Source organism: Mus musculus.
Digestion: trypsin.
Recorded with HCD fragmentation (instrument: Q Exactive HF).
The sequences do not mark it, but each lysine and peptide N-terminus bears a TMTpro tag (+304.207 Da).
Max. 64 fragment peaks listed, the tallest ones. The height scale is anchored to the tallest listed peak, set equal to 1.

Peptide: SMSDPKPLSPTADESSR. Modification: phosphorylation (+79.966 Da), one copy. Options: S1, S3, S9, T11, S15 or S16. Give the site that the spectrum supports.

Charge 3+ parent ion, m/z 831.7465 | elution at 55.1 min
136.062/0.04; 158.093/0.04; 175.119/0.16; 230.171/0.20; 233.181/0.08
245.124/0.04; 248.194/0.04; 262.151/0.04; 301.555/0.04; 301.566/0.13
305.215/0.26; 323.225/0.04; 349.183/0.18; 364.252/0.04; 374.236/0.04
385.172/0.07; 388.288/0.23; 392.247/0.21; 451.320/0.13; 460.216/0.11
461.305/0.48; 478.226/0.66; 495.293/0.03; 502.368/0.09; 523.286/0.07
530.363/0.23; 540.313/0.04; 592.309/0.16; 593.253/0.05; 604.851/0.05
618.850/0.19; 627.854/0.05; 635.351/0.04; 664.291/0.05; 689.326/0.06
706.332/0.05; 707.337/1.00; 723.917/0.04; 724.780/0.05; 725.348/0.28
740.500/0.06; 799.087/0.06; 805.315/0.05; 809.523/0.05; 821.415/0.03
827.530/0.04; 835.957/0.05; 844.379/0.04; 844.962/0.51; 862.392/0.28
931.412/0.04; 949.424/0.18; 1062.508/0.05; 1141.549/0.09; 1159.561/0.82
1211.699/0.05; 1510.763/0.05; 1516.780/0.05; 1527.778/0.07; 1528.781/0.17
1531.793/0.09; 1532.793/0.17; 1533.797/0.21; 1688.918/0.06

It is S3, and not S1, that fits b1 at 392.247 and b2 at 523.286. The assignment to S3 agrees with y13++ at 844.962, y9 at 949.424 and y11 at 1159.561, while the assignment to S9 does not. S3 fits y13++ at 844.962, y8 at 862.392 and y11 at 1159.561; the alternative, T11, fails to. SMS[Phospho]DPKPLSPTADESSR, modified at S3.

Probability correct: 0.99
Peak assignments: 175.119 (y1 +R), 262.151 (y2 +S), 349.183 (y3 +S), 478.226 (y4 +E), 593.253 (y5 +D), 664.291 (y6 +A), 862.392 (y8 +PT), 949.424 (y9 +S), 1062.508 (y10 +L), 1159.561 (y11 +P), 1688.918 (y13 +PK), 844.962 (y13++), 392.247 (b1 +S), 523.286 (b2 +M), 805.315 (b4 +S[Phospho]D), 158.093 (y1-NH3), 245.124 (y2-NH3), 460.216 (y4-H2O), 844.379 (y8-H2O), 931.412 (y9-H2O), 1141.549 (y11-H2O), 835.957 (y13-H2O++), 592.309 (b3-H3PO4), 707.337 (b4-H3PO4), 618.850 (b6-H3PO4++), 1527.778 (b8-NH3), 723.917 (b8-H3PO4++), 364.252 (a1), 495.293 (a2), 799.087 (prec-H3PO4+++), 385.172 (PTAD internal), 502.368 (PK-CO internal), 530.363 (PK internal), 740.500 (PKPL internal), 827.530 (PKPLS internal), 305.215 (whole tag)